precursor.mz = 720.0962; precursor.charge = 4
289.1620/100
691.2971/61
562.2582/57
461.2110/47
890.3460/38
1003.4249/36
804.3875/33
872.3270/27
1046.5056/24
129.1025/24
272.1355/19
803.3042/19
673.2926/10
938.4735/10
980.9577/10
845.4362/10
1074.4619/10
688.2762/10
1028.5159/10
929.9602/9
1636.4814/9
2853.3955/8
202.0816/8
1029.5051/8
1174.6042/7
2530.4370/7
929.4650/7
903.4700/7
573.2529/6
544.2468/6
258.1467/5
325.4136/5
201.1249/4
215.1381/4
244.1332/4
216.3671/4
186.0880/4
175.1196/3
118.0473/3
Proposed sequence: KDAEEDDSLANSSDLLKELLETGDNR, very strong
Mods: none
Calculated mass: 2876.3523 Da
Mass error: +1.2 ppm
Source protein: Proenkephalin-A (PENK, P01210)
Position in protein: 142-167
Order not shown by the fragments: K1-D2, A3-E5, S12-L16, G23-D24
Assignments: 175.1196 [y1], 186.0880 [int. AN], 201.1249 [int. SL], 202.0816 [int. NS], 244.1332 [b2], 258.1467 [int. KE], 272.1355 [y2-NH3], 289.1620 [y2], 461.2110 [y4], 544.2468 [y5-H2O], 562.2582 [y5], 573.2529 [b5], 673.2926 [y6-H2O], 688.2762 [b6], 691.2971 [y6], 803.3042 [b7], 804.3875 [y7], 845.4362 [y15²⁺], 872.3270 [b8-H2O], 890.3460 [b8], 929.4650 [y17-NH3²⁺], 929.9602 [y17-NH3²⁺ M+1], 980.9577 [b18²⁺], 1003.4249 [b9], 1028.5159 [y9-H2O], 1046.5056 [y9], 1074.4619 [b10], 1174.6042 [y10]

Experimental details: The sample analysed here came from Homo sapiens. Protease used: trypsin. Fragmentation method: HCD.